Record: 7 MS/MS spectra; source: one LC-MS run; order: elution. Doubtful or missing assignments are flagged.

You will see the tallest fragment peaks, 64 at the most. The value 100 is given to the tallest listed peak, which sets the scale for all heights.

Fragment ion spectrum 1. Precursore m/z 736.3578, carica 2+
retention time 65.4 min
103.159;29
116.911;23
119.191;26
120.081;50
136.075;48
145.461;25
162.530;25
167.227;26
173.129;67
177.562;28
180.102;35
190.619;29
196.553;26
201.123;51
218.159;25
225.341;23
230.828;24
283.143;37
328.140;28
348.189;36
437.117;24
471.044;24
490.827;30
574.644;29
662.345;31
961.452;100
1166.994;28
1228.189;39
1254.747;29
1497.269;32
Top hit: TVFYPSDAVSTER (75%) / something else (25%)
Ion assignments:
- 120.081: imm. F
- 136.075: imm. Y
- 173.129: a2
- 201.123: b2
- 348.189: b3
- 662.345: y6
- 961.452: y9

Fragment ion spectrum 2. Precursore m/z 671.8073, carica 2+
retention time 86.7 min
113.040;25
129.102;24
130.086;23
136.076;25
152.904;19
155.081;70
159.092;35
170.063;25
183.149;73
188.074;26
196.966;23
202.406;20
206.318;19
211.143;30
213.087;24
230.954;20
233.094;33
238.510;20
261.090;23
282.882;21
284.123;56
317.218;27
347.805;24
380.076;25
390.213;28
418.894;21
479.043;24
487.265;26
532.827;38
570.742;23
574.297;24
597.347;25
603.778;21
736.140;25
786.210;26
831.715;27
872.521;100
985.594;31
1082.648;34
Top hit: PGEPSWDSPWGK (90%)
Protein's organism: Sparus aurata
Ion assignments:
- 129.102: y1-H2O
- 130.086: y1-NH3
- 155.081: b2
- 159.092: imm. W
- 284.123: b3
- 390.213: y3
- 487.265: y4
- 574.297: y5

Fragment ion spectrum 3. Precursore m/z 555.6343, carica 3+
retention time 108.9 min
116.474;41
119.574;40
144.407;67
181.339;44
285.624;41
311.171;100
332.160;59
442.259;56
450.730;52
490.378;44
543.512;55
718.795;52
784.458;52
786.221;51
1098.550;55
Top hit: PYAVSYTVDIPNVVK (60%) / something else (40%)
Ion assignments:
- 311.171: int(PNV)
- 332.160: b3
- 442.259: y8++
- 784.458: y7

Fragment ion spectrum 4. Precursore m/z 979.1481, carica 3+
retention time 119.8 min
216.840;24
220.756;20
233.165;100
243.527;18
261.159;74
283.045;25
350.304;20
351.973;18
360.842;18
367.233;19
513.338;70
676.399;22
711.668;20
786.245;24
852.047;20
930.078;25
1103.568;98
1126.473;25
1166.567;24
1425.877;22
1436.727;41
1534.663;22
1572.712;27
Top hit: FLLTEGEESNEHIYGLPSNEYPGLVK (60%) / something else (40%)
Ion assignments:
- 233.165: a2
- 261.159: b2
- 367.233: int(PGLV)
- 513.338: y5
- 676.399: y6
- 1103.568: y10
- 1166.567: y21++
- 1436.727: y13

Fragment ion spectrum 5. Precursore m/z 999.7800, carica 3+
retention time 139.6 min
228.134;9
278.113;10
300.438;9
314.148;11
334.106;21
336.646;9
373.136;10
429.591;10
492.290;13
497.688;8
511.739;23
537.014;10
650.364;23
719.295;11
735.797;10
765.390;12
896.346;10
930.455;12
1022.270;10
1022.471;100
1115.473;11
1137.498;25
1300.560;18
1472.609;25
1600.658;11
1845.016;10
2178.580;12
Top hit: SLYNEELVSM[Oxidation]DVQGDYDPC[Carbamidomethyl]DASGFIR via the M+1 peak (85%) / something else (15%)
Protein's organism: Sparus aurata
Ion assignments:
- 228.134: int(VQ)
- 278.113: int(YN)
- 373.136: int(NEE)
- 492.290: y4
- 511.739: y9++
- 650.364: y6
- 765.390: y7
- 930.455: b8-H2O
- 1022.471: y9
- 1137.498: y10
- 1300.560: y11
- 1472.609: y13
- 1600.658: y14

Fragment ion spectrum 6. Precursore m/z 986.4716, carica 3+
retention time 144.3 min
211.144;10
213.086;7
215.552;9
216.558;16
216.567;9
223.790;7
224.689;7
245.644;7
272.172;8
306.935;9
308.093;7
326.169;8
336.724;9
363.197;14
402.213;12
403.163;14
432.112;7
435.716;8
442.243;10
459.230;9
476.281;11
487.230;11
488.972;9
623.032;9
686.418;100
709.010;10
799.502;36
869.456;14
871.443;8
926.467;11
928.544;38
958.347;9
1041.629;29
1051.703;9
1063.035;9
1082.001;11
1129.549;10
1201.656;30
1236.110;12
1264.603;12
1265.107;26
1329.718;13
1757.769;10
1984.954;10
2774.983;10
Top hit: VSGWGNTMSSVSGDQLQC[Carbamidomethyl]LEIPILSTR plus a sodium ion in place of a proton (+21.982 Da), site not determined (40%) / something else (60%)
Ion assignments:
- 211.144: int(IP)
- 363.197: y3
- 403.163: int(C[Carbamidomethyl]LE)
- 476.281: y4
- 487.230: b5
- 686.418: y6
- 799.502: y7
- 926.467: y16++
- 928.544: y8
- 1041.629: y9
- 1063.035: y19++
- 1201.656: y10
- 1264.603: y23++
- 1265.107: y23++ M+1
- 1329.718: y11

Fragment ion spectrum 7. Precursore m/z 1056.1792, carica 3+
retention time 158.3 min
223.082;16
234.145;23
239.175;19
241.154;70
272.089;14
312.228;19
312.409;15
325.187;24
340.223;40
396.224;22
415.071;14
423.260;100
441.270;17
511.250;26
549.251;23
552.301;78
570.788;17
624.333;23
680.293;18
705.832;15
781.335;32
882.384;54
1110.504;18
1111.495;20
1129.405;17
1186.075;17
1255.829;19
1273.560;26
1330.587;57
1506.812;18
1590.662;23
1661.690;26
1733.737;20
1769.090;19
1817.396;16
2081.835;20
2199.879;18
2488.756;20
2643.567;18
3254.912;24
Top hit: [Formyl]-VIVTEIDPINALQAAMEGYEVTTMDEASK (40%) / something else (60%)
Ion assignments:
- 234.145: y2
- 241.154: b2
- 312.228: a3
- 325.187: int(PIN)
- 340.223: b3
- 396.224: int(PINA)
- 423.260: b4-H2O
- 441.270: b4
- 549.251: y5
- 552.301: b5-H2O
- 680.293: y6
- 781.335: y7
- 882.384: y8
- 1110.504: y10
- 1273.560: y11
- 1330.587: y12
- 1590.662: y14
- 1661.690: y15

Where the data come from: The sample was obtained from Sparus aurata. Sample conditions: material: liver; trial: net handling; time: 45 days. Cleaved with trypsin. These spectra were measured on Q Exactive.